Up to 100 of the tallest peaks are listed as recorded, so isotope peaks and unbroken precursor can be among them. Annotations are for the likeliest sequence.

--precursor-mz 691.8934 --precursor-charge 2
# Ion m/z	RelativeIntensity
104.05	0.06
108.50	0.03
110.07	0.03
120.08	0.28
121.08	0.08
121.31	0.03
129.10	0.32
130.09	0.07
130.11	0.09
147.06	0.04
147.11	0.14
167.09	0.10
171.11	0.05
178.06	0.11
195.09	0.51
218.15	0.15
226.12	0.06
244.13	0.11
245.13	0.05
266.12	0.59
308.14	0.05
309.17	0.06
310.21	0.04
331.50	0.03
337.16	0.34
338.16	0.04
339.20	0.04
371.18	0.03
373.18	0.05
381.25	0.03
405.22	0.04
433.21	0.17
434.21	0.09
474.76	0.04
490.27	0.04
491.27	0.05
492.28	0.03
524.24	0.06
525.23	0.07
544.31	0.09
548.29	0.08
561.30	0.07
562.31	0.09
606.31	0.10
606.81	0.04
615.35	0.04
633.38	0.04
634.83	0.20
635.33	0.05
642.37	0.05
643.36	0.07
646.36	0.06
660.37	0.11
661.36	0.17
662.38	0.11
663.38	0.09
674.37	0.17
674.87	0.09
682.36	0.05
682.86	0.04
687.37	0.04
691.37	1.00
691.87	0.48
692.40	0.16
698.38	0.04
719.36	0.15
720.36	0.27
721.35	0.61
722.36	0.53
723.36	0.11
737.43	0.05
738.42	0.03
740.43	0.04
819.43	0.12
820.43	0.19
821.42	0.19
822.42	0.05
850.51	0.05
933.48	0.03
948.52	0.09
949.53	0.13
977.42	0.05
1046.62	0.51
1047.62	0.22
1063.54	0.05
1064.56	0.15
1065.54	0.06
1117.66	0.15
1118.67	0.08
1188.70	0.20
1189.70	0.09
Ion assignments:
H immonium: 110.07
y1-H2O: 129.10
y1-NH3: 130.09
y1-H2O M+1: 130.11
y1: 147.11
a2: 167.09
b2: 195.09
y2: 218.15
b3: 266.12
a4: 309.17
b4: 337.16
b4 M+1: 338.16
internal AAPV: 339.20
internal APVL: 381.25
b8++: 405.22
b10++: 491.27
internal PVLYA: 544.31
b7: 646.36
y7: 737.43
y8: 850.51
y10: 1046.62
y10 M+1: 1047.62
y11: 1117.66
y11 M+1: 1118.67
y12: 1188.70
y12 M+1: 1189.70
Assignment: GHAAPVLYATLAAK
Confidence: 0.99
Close rivals: none
Molecular formula: C64H103N17O17
Calculated monoisotopic mass: 1381.7718 Da
Share of listed intensity explained: 34%
Bonds covered: 9 of 13
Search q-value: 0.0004
Organism: Eubacterium maltosivorans
Neutral mass: 1381.772 Da
Residues the ladder does not order: G1-H2, P5-V6, A9-T10, L11-A12

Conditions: Species sampled: Eubacterium maltosivorans. Sample conditions: material: cells; medium: basal medium with 2.5 g/L peptone and 2.5 g/L yeast extract; treatment: betaine; dose: 20 mM; time: late exponential phase. Proteolytic enzyme: trypsin. The peptide ions were fragmented by HCD; the mass spectrometer was Orbitrap Exploris 480.